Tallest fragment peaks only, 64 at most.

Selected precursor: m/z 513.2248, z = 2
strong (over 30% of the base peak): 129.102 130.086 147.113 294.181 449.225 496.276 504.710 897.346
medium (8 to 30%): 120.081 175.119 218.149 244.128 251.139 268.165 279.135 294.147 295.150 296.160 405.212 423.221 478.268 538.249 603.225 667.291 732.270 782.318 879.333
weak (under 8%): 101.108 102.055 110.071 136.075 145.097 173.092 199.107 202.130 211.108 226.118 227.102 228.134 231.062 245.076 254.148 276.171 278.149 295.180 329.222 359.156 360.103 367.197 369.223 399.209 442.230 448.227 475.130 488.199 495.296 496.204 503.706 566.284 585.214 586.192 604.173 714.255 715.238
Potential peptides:
1. KDDEDEFK | very strong, 99%
Explained intensity: 61% | From protein: MalT-like TPR region domain-containing protein (AXG93_3384s1630, A0A176WF28) | Location: 610-617 | Observed mass: 1024.435 Da | Order taken from the database: none
Interpreted peaks:
m/z 101.108: a1
m/z 102.055: immonium E
m/z 120.081: immonium F
m/z 129.102: y1-H2O
m/z 130.086: y1-NH3
m/z 147.113: y1
m/z 226.118: b2-H2O
m/z 227.102: b2-NH3
m/z 231.062: internal DD
m/z 244.128: b2
m/z 245.076: internal DE
m/z 276.171: y2-H2O
m/z 294.181: y2
m/z 359.156: b3
m/z 360.103: internal DDE
m/z 405.212: y3-H2O
m/z 423.221: y3
m/z 475.130: internal DDED
m/z 488.199: b4
m/z 504.710: prec-NH3^2
m/z 538.249: y4
m/z 585.214: b5-H2O
m/z 586.192: b5-NH3
m/z 603.225: b5
m/z 667.291: y5
m/z 714.255: b6-H2O
m/z 715.238: b6-NH3
m/z 732.270: b6
m/z 782.318: y6
m/z 879.333: b7
m/z 897.346: y7

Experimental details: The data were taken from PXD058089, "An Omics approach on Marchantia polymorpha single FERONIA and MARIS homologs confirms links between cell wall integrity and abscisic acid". Organism: Marchantia polymorpha. Conditions of this sample: run type: fraction series; material: thallus with rhizoids; pooled conditions: Tak-1, Tak-2, Mpfer-1, Mpmri-1; extract: strong cation exchange fractionation; fraction: SCX fraction 5. Protease: trypsin. The spectra come from Q Exactive Plus, and fragmentation was by HCD.